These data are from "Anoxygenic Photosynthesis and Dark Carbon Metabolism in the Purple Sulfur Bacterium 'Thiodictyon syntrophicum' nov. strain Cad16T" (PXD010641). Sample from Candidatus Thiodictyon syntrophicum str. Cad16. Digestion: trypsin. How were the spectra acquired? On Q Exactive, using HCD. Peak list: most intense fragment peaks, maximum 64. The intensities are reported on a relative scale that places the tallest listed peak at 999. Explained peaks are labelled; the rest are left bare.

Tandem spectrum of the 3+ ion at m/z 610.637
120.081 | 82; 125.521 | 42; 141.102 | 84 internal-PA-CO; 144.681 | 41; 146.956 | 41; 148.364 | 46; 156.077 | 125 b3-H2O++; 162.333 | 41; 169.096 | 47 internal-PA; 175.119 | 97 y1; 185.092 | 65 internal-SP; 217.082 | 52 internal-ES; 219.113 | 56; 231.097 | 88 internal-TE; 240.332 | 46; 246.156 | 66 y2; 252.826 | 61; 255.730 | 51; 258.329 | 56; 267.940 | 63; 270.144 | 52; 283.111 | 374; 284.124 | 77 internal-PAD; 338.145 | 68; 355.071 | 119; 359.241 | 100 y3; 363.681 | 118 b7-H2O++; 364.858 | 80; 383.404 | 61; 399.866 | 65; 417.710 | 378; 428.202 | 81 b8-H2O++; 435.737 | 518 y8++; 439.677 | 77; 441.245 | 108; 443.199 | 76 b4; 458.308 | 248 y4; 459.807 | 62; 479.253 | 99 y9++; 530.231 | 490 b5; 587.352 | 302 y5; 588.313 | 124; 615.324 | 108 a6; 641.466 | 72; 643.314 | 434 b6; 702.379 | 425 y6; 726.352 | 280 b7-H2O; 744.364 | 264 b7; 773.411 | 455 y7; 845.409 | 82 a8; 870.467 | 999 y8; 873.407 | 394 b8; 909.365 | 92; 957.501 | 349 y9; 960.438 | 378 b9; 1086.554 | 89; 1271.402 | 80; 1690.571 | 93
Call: RDGNSLTESPADEVIAR
Assignment confidence: 99%
Modifications: none
Formula: C74H124N24O30
Intensity explained: 72%
Bonds covered: 13 of 16
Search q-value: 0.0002
Neutral mass: 1828.889 Da